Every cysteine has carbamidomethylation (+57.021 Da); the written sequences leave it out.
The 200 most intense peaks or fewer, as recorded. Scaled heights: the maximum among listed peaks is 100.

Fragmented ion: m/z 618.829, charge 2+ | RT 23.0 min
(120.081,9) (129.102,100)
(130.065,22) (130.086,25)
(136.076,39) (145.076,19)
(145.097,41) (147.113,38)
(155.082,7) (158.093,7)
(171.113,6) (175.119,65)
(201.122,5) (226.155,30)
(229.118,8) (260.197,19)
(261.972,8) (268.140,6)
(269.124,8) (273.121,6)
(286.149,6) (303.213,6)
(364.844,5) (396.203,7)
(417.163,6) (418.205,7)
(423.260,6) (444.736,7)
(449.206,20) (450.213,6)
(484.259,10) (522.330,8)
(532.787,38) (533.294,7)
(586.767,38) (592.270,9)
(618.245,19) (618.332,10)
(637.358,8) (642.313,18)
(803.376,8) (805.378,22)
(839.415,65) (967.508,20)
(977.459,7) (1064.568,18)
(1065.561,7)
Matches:
1) TAPKSDDVYLK | 0.99
Mods: none
Chemical formula: C55H89N13O19
Calculated mass: 1235.6398 Da
Explained intensity: 59%
Bond coverage: 8 of 10
Neutral mass: 1235.643 Da
Ion assignments: 129.102 is y1-18; 839.415 is y7; 145.097 is a2; 136.076 is immonium Y; 147.113 is y1; 532.787 is y9^2; 226.155 is PK internal; 130.086 is y1-17; 967.508 is y8; 260.197 is y2; 642.313 is PKSDDV internal; 1064.568 is y9; 484.259 is y8^2; 522.330 is y4; 637.358 is y5; 977.459 is b9; 155.082 is b2-18; 417.163 is SDDV internal; 423.260 is y3

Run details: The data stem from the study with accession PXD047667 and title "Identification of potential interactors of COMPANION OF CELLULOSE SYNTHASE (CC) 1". Taxon: Arabidopsis thaliana. Immunoprecipitation-mass spectrometry to identify proteins interacting with COMPANION OF CELLULOSE SYNTHASE 1 (CC1), a cellulose synthase complex component that maintains cellulose synthesis under salt stress. GFP-CC1 expressed in the cc1cc2 double mutant was pulled down with anti-GFP beads, with the plasma membrane marker GFP-Lti6b as negative control. Conditions of this sample: material: seedlings; time: 10 days growth; medium: liquid half-strength Murashige and Skoog with 1% sucrose; extract: microsomal fraction, anti-GFP immunoprecipitation. The protein sample was treated with trypsin for digestion. MS instrument: Q Exactive HF | fragmentation: HCD.